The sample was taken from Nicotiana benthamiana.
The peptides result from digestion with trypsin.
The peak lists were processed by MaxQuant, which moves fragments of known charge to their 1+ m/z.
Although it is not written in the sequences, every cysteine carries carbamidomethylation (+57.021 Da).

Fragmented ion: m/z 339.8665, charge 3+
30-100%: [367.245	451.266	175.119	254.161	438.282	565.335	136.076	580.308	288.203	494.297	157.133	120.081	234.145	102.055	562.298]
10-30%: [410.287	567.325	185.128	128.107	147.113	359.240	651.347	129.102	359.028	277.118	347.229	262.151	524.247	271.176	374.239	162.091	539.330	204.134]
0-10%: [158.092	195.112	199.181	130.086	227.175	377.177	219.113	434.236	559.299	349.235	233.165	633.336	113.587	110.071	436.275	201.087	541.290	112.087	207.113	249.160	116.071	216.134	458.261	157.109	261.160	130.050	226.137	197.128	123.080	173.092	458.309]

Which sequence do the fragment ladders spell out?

The precursor has m/z 339.8665 and charge 3+, which gives a neutral mass of 1016.578 Da.

From a start of water plus a proton (19.018), the y ions read from the C-terminal end:
y1 175.119: +156.101 = R
y2 288.203: +113.084 = L/I
y3 451.266: +163.063 = Y
y4 580.308: +129.042 = E
y5 651.347: +71.039 = A
Gap from the last y ion to MH+: 366.24 = a gap that this step does not resolve

b-ion series, N-terminus onward, starting at 1.007 (a proton):
b2 254.161: +253.154 = a gap consistent with P + R
b3 367.245: +113.084 = L/I
b4 438.282: +71.037 = A
b5 567.325: +129.043 = E
Subtract the last b ion from the whole peptide (MH+, less water): 432.25 = a gap that this step does not resolve

That gives <253.154>LAEYLR; these steps do not settle the rest. Any L could be I.

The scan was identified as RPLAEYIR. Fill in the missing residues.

RP accounts for the 253.154 gap (calc. 253.154).
Its calculated mass is 1016.577 Da, and the precursor gives 1016.578.

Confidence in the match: 99%
Peak labels: imm E 102.055, imm R-NH3 112.087, imm Y 136.076, y1-H2O+ 157.109, internal LA-CO 157.133, y1-NH3+ 158.092, internal AE-CO 173.092, y1+ 175.119, internal LA 185.128, internal AE 201.087, y3++ 226.137, b2+ 254.161, y2-NH3+ 271.176, y2+ 288.203, b3-H2O+ 349.235, b3+ 367.245, a4+ 410.287, y3-NH3+ 434.236, b4+ 438.282, y3+ 451.266, a5+ 539.330, y4-H2O+ 562.298, b5+ 567.325, y4+ 580.308, y5-H2O+ 633.336, y5+ 651.347